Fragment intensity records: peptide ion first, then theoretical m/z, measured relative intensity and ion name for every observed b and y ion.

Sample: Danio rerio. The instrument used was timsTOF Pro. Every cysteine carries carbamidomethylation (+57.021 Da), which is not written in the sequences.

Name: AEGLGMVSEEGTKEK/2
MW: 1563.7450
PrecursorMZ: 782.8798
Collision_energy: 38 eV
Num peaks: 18
258.108 92 b3
276.155 100 y2
371.193 26 b4
404.250 52 y3
428.214 39 b5
505.298 27 y4
559.254 44 b6
562.320 46 y5
658.323 22 b7
691.362 48 y6
745.355 33 b8
820.405 50 y7
907.437 45 y8
1003.440 21 b10
1006.505 51 y9
1137.546 11 y10
1161.509 9 b12
1194.567 29 y11

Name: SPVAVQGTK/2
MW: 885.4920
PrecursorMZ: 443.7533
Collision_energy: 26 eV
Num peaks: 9
248.160 27 y2
284.160 72 b3
305.182 53 y3
355.198 35 b4
433.241 41 y4
532.309 40 y5
603.346 100 y6
702.414 34 y7
799.467 9 y8

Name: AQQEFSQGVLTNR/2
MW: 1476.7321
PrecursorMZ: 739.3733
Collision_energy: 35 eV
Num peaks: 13
289.162 73 y2
328.162 37 b3
390.210 89 y3
457.204 81 b4
503.294 77 y4
602.362 65 y5
659.383 45 y6
691.305 32 b6
787.442 84 y7
874.474 100 y8
1021.543 65 y9
1150.585 15 y10
1278.644 32 y11

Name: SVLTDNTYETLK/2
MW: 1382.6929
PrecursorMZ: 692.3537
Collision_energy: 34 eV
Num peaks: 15
260.197 96 y2
300.192 68 b3
361.245 78 y3
401.239 9 b4
490.287 57 y4
516.266 61 b5
630.309 33 b6
653.350 100 y5
754.398 27 y6
868.441 72 y7
983.468 37 y8
1023.463 19 b9
1084.516 65 y9
1124.511 8 b10
1197.600 56 y10

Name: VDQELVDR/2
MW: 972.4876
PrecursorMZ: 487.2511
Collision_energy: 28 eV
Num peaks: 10
215.103 47 b2
290.146 52 y2
343.161 38 b3
389.214 33 y3
472.204 14 b4
502.298 52 y4
585.288 34 b5
631.341 77 y5
759.400 83 y6
874.427 100 y7

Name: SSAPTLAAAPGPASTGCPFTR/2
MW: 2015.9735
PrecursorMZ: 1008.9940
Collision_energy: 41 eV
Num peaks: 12
444.209 100 b5
520.288 39 y4
557.293 48 b6
628.330 67 b7
680.318 62 y5
699.367 62 b8
737.340 59 y6
770.404 36 b9
838.388 67 y7
867.457 33 b10
1247.584 16 y12
1318.621 19 y13

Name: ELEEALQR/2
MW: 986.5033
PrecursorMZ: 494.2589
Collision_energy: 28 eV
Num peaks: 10
243.134 52 b2
303.178 53 y2
372.177 39 b3
416.262 48 y3
487.299 100 y4
616.341 85 y5
685.340 41 b6
745.384 69 y6
813.399 25 b7
858.468 35 y7

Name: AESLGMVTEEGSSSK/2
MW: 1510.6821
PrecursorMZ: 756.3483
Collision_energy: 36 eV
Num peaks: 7
458.225 90 b5
465.230 100 y5
594.273 65 y6
723.316 98 y7
824.363 50 y8
923.432 44 y9
1111.494 79 y11

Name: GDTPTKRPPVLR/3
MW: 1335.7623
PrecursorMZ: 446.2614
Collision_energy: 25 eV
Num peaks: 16
242.666 24 y4(2+)
274.103 20 b3
288.203 24 y2
291.192 27 y5(2+)
369.243 56 y6(2+)
387.271 14 y3
433.290 74 y7(2+)
472.204 15 b5
483.814 60 y8(2+)
484.324 45 y4
532.340 100 y9(2+)
581.377 45 y5
582.864 30 y10(2+)
640.378 14 y11(2+)
737.478 12 y6
853.453 6 b8

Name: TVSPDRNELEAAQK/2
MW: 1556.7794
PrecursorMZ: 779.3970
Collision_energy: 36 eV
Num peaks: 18
275.171 16 y2
288.155 80 b3
346.208 54 y3
417.246 100 y4
500.235 16 b5
546.288 43 y5
656.336 43 b6
659.372 18 y6
770.379 20 b7
788.415 43 y7
899.422 68 b8
902.458 38 y8
1012.506 41 b9
1058.559 20 y9
1141.548 61 b10
1212.585 52 b11
1283.623 77 b12
1411.681 41 b13

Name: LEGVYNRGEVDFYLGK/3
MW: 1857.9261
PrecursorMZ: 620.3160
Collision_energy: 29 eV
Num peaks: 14
204.134 61 y2
243.134 100 b2
300.155 10 b3
480.282 50 y4
592.309 33 y10(2+)
627.350 44 y5
676.330 57 b6
690.333 22 b12(2+)
730.862 63 y12(2+)
742.377 17 y6
780.396 18 y13(2+)
808.907 41 y14(2+)
841.445 8 y7
873.428 21 y15(2+)

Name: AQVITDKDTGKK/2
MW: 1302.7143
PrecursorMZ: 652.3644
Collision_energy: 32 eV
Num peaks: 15
200.103 24 b2
275.208 23 y2
299.171 100 b3
412.255 55 b4
433.277 62 y4
513.303 32 b5
548.304 11 y5
676.399 30 y6
791.426 50 y7
871.452 40 b8
892.473 9 y8
1005.557 9 y9
1029.521 9 b10
1104.626 9 y10
1157.616 21 b11